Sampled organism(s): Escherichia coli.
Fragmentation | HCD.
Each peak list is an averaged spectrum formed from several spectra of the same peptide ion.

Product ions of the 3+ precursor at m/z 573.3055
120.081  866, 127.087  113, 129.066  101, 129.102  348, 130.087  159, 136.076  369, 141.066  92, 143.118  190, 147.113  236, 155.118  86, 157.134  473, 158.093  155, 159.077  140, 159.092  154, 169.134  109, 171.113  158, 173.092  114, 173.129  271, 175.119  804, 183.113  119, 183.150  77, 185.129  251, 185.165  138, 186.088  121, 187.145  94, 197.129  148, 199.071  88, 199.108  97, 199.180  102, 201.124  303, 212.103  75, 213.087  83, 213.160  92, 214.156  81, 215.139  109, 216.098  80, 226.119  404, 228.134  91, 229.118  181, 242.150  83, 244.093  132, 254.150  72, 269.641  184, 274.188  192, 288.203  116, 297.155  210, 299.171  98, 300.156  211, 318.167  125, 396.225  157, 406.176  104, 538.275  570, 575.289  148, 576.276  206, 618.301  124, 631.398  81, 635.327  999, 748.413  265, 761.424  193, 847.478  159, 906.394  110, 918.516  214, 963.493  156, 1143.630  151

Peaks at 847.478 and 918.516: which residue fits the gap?
The gap amounts to 71.038; the matching residue is alanine (A) at residue mass 71.037.

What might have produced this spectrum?
LADAGFPQAVIPPHER - 0.99

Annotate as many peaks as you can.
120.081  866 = imm. F, 127.087  113 = unknown, 129.066  101 = internal-AG, 129.102  348 = unknown, 130.087  159 = unknown, 136.076  369 = unknown, 141.066  92 = unknown, 143.118  190 = internal-AV-CO, 147.113  236 = unknown, 155.118  86 = unknown, 157.134  473 = a2, 158.093  155 = y1-NH3, 159.077  140 = unknown, 159.092  154 = unknown, 169.134  109 = unknown, 171.113  158 = internal-AV, 173.092  114 = unknown, 173.129  271 = unknown, 175.119  804 = y1, 183.113  119 = unknown, 183.150  77 = unknown, 185.129  251 = b2, 185.165  138 = internal-VI-CO, 186.088  121 = unknown, 187.145  94 = unknown, 197.129  148 = unknown, 199.071  88 = unknown, 199.108  97 = unknown, 199.180  102 = unknown, 201.124  303 = unknown, 212.103  75 = unknown, 213.087  83 = unknown, 213.160  92 = internal-VI, 214.156  81 = unknown, 215.139  109 = unknown, 216.098  80 = unknown, 226.119  404 = internal-PQ, 228.134  91 = unknown, 229.118  181 = unknown, 242.150  83 = unknown, 244.093  132 = internal-DAG, 254.150  72 = unknown, 269.641  184 = y4 2+, 274.188  192 = unknown, 288.203  116 = unknown, 297.155  210 = internal-PQA, 299.171  98 = internal-QAV, 300.156  211 = b3, 318.167  125 = y5 2+, 396.225  157 = internal-PQAV, 406.176  104 = unknown, 538.275  570 = y4, 575.289  148 = b6, 576.276  206 = unknown, 618.301  124 = y5-NH3, 631.398  81 = unknown, 635.327  999 = y5, 748.413  265 = y6, 761.424  193 = unknown, 847.478  159 = y7, 906.394  110 = unknown, 918.516  214 = y8, 963.493  156 = unknown, 1143.630  151 = y10